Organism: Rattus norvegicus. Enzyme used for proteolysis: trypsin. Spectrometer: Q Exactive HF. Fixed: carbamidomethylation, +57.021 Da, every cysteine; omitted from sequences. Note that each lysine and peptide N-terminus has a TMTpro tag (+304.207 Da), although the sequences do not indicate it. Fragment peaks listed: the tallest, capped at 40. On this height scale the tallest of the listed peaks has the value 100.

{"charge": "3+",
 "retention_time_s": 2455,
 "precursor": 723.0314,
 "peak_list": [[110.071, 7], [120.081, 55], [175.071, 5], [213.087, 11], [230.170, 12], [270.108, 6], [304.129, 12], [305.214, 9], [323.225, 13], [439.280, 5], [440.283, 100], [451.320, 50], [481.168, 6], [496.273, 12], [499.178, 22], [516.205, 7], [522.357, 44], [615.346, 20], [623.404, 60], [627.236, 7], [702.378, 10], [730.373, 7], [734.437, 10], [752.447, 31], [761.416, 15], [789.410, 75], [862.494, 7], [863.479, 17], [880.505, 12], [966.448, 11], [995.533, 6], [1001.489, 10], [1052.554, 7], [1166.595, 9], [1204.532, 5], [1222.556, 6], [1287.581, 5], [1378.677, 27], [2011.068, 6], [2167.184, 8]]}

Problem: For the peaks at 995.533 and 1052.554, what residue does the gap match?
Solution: The spacing of 57.021 matches glycine (G), whose residue mass is 57.021.

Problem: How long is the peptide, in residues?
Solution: Length: 15 residues.

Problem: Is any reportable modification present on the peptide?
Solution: No, there is none to report.

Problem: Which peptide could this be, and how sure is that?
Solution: SSFYPDGGGDQETAK
Conf.: high

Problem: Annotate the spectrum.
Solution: {"120.081": "immonium F", "213.087": "internal PD", "270.108": "internal PDG", "305.214": "tag ion", "451.320": "y1+", "499.178": "internal PDGGGD", "522.357": "y2+", "623.404": "y3+", "734.437": "y4-H2O+", "752.447": "y4+", "761.416": "a4+", "789.410": "b4+", "862.494": "y5-H2O+", "863.479": "y5-NH3+", "880.505": "y5+", "995.533": "y6+", "1001.489": "b6+", "1052.554": "y7+", "1166.595": "y9+", "1287.581": "b10+", "1378.677": "y11+"}

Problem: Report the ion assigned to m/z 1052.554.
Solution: The peak at m/z 1052.554 is assigned to y7+, which represents the last 7 residues (GDQETAK), charge 1+.

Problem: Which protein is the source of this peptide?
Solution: Mitochondrial fission regulator (Q7TP73), residues 459 to 473; it is shared, with other genes numbering 1.

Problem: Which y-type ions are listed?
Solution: y1, y2, y3, y4, y5, y6, y7, y9 and y11.

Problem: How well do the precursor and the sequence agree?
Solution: The expected m/z is 723.0315, making the error -0.1 ppm.